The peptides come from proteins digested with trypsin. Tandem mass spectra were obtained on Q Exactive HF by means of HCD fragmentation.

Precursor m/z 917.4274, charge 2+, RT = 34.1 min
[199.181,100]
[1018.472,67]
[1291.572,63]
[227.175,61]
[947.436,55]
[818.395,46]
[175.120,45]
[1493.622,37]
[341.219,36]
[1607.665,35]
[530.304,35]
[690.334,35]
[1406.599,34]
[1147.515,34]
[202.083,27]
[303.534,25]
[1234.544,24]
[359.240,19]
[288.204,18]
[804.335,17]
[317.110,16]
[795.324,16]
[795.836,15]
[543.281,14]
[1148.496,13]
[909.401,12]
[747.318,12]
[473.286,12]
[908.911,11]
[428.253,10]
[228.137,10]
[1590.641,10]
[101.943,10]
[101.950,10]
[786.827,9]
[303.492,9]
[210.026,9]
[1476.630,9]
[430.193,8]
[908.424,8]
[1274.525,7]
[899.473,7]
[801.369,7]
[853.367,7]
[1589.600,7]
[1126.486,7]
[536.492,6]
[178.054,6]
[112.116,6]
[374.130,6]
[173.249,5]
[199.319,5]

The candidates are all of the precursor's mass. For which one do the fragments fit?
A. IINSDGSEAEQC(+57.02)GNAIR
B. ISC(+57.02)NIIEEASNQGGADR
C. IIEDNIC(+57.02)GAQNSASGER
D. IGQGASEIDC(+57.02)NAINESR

IINSDGSEAEQC(+57.02)GNAIR, listed as A. Compare the matched b and y ions: 21 for A, 1 for B, 4 for C and 1 for D.

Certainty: secure, 99%
Annotation: {"y1": 175.120, "y2": 288.204, "y3": 359.240, "y4": 473.286, "y5": 530.304, "y6": 690.334, "y7": 818.395, "y8": 947.436, "y9": 1018.472, "y10": 1147.515, "y11": 1234.544, "y12": 1291.572, "y13": 1406.599, "y14": 1493.622, "y14²⁺": 747.318, "y15": 1607.665, "y15²⁺": 804.335, "b2": 227.175, "b3": 341.219, "b4": 428.253, "b5": 543.281, "y7-NH3": 801.369, "y15-NH3": 1590.641, "y15-H2O²⁺": 795.324, "y15-NH3²⁺": 795.836, "a2": 199.181, "parent-H2O²⁺": 908.424, "parent-NH3²⁺": 908.911, "int NS": 202.083, "int NSD": 317.110, "int NSDG": 374.130, "int INSD": 430.193}